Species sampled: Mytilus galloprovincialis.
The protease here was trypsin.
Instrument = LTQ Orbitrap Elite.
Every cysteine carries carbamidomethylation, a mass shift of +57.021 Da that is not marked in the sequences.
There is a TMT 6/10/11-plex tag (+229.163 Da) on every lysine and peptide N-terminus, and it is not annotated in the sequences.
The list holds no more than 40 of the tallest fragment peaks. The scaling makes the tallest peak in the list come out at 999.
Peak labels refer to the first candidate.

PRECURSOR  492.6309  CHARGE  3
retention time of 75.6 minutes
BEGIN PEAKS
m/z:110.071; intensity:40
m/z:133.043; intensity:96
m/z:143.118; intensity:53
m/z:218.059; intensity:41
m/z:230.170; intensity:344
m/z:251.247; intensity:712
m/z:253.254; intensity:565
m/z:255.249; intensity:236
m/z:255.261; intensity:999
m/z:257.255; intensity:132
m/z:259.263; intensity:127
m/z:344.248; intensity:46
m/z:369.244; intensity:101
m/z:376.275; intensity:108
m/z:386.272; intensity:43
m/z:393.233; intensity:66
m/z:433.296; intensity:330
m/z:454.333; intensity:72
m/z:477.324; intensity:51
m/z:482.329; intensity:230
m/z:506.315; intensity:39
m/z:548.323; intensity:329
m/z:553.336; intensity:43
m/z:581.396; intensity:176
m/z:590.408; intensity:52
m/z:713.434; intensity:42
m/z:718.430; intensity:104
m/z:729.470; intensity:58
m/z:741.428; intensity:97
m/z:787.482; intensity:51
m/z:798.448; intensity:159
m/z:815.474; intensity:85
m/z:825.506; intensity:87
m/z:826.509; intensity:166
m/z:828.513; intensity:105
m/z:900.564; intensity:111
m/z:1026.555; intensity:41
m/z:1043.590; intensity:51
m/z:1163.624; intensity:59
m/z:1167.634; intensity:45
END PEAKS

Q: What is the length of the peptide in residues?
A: Residue count: 9.

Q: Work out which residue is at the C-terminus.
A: K = lysine.

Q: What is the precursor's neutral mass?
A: Take the m/z, subtract 1.00728, multiply what remains by 3, and you get 1474.871 Da.

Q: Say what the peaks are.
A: 376.275: y1+; 433.296: y2+; 548.323: y3+; 718.430: y5+; 386.272: b1+; 815.474: b5+; 1043.590: b7+; 482.329: b2-NH3+; 581.396: b3-NH3+; 741.428: b4-NH3+; 798.448: b5-NH3+; 1026.555: b7-NH3+; 787.482: a5+; 133.043: Imm-C(cam); 230.170: cleaved tag

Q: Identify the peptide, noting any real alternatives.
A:
* RLVCGIDGK - 99%